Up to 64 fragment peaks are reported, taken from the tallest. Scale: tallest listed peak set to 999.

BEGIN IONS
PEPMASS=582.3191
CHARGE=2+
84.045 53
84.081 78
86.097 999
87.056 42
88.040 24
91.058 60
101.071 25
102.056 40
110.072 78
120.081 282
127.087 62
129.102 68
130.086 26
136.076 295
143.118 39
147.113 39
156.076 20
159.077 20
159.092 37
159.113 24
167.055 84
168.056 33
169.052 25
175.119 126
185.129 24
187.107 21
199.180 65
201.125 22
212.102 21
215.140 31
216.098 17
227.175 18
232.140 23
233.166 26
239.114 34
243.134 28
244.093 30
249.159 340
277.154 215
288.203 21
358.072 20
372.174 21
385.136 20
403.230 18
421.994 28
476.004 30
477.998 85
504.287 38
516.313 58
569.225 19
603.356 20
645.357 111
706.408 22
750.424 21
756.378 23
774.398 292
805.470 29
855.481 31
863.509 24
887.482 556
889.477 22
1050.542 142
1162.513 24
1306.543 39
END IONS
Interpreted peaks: imm. E-H2O (84.045) | imm. L/I (86.097) | imm. E (102.056) | imm. Y (136.076) | y1 (175.119) | internal LE-CO (215.140) | internal LE (243.134) | a2 (249.159) | b2 (277.154) | internal LEE (372.174) | y3 (403.230) | y4 (516.313) | y5 (645.357) | y6 (774.398) | y7 (887.482) | y8 (1050.542)
Peptide: IYLEELVER [near certain, 99%]
Theoretical neutral mass: 1162.6234 Da
Matched intensity: 64%
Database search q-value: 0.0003
Measured neutral mass: 1162.624 Da
Stretches of unproven order: V7-E8

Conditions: The sample material stems from Pseudomonas aeruginosa BWHPSA046. The protease used was trypsin. Spectra were acquired on Q Exactive Plus. The peak lists were processed by MaxQuant, which moves fragments of known charge to their 1+ m/z.